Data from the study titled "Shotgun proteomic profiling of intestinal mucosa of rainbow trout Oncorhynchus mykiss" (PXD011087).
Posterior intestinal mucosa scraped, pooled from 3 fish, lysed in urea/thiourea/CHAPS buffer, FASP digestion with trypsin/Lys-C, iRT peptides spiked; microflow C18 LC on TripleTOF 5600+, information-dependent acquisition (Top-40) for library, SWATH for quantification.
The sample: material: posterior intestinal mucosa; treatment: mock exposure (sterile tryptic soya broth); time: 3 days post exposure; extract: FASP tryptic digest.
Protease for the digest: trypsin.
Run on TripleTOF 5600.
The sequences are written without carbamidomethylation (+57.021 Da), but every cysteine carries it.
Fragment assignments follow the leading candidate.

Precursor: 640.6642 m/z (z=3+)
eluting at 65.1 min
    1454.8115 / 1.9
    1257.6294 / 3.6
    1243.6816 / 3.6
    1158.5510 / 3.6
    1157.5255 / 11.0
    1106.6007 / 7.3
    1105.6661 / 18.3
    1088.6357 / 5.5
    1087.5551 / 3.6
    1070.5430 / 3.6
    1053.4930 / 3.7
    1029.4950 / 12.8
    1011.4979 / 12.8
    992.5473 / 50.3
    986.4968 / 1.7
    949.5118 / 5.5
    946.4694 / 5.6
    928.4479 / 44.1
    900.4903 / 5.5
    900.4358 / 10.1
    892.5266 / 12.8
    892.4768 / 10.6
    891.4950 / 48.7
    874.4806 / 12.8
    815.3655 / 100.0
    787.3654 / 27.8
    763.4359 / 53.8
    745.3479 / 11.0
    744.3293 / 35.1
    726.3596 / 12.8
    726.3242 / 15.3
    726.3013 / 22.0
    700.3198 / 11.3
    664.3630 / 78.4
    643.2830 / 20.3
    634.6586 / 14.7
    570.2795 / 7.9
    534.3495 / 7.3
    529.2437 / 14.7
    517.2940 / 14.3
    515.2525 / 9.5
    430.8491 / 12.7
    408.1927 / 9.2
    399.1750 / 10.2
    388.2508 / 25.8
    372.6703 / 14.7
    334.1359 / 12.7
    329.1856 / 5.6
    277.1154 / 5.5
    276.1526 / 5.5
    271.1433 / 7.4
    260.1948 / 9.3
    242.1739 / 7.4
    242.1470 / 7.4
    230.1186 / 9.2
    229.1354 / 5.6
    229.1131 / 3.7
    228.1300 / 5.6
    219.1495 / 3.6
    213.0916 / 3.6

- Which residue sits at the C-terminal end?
  Lysine (K)

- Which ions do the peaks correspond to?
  {"260.1948": "y_2", "372.6703": "b_6++", "388.2508": "y_4", "399.1750": "b_7-H2O++", "408.1927": "b_7++", "515.2525": "b_9++", "517.2940": "y_5", "529.2437": "b_4", "570.2795": "b_10-H2O++", "634.6586": "parent-H2O+++", "643.2830": "b_5", "664.3630": "y_6", "726.3242": "b_6-H2O", "744.3293": "b_6", "763.4359": "y_7", "787.3654": "a_7", "815.3655": "b_7", "874.4806": "y_8-NH3", "891.4950": "y_8", "928.4479": "b_8", "992.5473": "y_9", "1011.4979": "b_9-H2O", "1029.4950": "b_9"}

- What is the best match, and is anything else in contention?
  1) NREENTALTQVFEGALK - 99%

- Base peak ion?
  m/z 815.3655 corresponds to b_7, i.e. the first 7 residues (NREENTA), charge 1+.

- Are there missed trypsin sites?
  1, located after R2.

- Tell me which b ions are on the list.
  b4, b5, b6, b7, b8 and b9.